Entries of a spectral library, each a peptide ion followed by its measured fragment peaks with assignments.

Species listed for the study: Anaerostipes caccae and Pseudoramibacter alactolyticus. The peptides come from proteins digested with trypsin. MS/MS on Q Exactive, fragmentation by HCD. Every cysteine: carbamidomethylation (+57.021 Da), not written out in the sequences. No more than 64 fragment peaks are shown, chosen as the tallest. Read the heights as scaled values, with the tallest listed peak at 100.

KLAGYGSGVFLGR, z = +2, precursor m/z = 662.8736
1083.559   100 = y11
129.102   90
1012.522   41 = y10
792.437   36 = y8
1196.642   34 = y12
136.076   17 = imm(Y)
175.119   14 = y1
955.505   13 = y9
197.165   12
224.176   11 = b2-H2O
101.108   11 = a1
242.186   11 = b2
155.118   9
120.081   8 = imm(F)
735.416   7 = y7
187.145   7
169.098   7
648.382   7 = y6
313.224   6 = b3
492.292   6 = y4
956.493   6
143.119   5 = LG-CO internal
249.160   5
232.142   5 = y2
110.072   5
505.316   5 = a5
214.192   5 = a2
141.103   5
225.160   4 = b2-NH3
533.312   4 = b5
716.427   4
654.365   4 = p-NH3²⁺
507.772   4
959.970   4
158.092   4 = y1-NH3
295.214   3 = b3-H2O
187.109   3
977.482   3
270.147   3
816.908   3
244.130   3 = SGV internal
653.870   3 = p-H2O²⁺
147.113   3
874.409   3
157.133   3 = LA-CO internal
1084.350   3
115.087   3
173.093   3
171.113   3 = LG internal
959.456   3
1077.526   3
808.392   3
996.470   3
215.140   3
1206.619   3
201.124   3
102.092   3
1279.469   3
565.286   2
130.086   2
285.230   2 = a3
186.124   2
368.386   2
185.129   2 = LA internal
Probability correct: 0.99

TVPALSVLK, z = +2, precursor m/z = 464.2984
70.066   100 = imm(P)
173.129   72 = a2
86.097   56 = imm(L/I)
364.238   40 = y7²⁺
72.081   32 = imm(V)
129.102   27 = y1-H2O
482.310   26
727.473   24 = y7
120.081   23
682.429   20
217.134   19
84.081   18 = imm(K-NH3)
201.123   17 = b2
147.113   14 = y1
630.421   13 = y6
169.098   13 = PA internal
130.086   11 = y1-NH3
143.118   10
169.085   10
559.379   10 = y5
175.119   10
245.128   10
101.071   9
361.027   9
468.279   9 = PALSV internal
282.181   8 = PAL internal
141.102   8 = PA-CO internal
581.368   8 = PALSVL internal
110.072   7
74.061   7 = a1
346.175   7
136.076   7
683.424   7
328.165   6
343.015   6
829.487   6
450.273   6
431.085   6
260.196   6 = y2
70.062   6
97.065   6
369.215   5 = b4
102.055   5
230.113   5
84.045   5
440.286   5
128.107   4
351.200   4 = b4-H2O
446.300   4 = y4
95.049   4
738.666   4
183.149   4
115.076   3
436.761   3
197.195   3
141.092   3
374.206   3
188.402   3
76.040   3
185.165   3
187.145   3
140.376   3
80.010   3
69.071   3
Probability correct: 0.99

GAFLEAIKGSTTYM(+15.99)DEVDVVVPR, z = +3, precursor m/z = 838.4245
1047.549   100
684.401   83 = y6
1027.528   76 = y9
292.129   52
1011.635   46
636.307   44
783.473   42 = y7
749.381   41
862.470   40
1031.536   40
841.530   39
244.092   37
569.378   35 = y5
276.134   35 = b3
984.556   30
728.446   29
1028.512   29
589.299   28 = b6
201.123   28
1153.514   27
1169.122   26
272.172   25 = y2
572.309   25
565.262   25
470.311   25 = y4
817.437   24
1255.676   24
472.205   23
207.112   22
235.108   22
1204.654   22
1203.634   22
791.432   22
418.229   22
1318.670   22
371.238   22 = y3
250.118   21
1174.562   21 = y10
863.458   21
912.519   21 = y8
958.474   20
199.180   20
983.561   20
347.195   20
1438.628   20
857.380   20 = b16-NH3²⁺
866.389   20
515.212   19
175.118   19 = y1
1197.645   19
941.466   18
956.472   18
1030.515   18
272.124   18
760.096   18
743.360   17
528.249   17
244.165   16
240.133   16
243.134   16
229.118   16
359.119   16
582.288   16
360.154   15
Probability correct: 0.99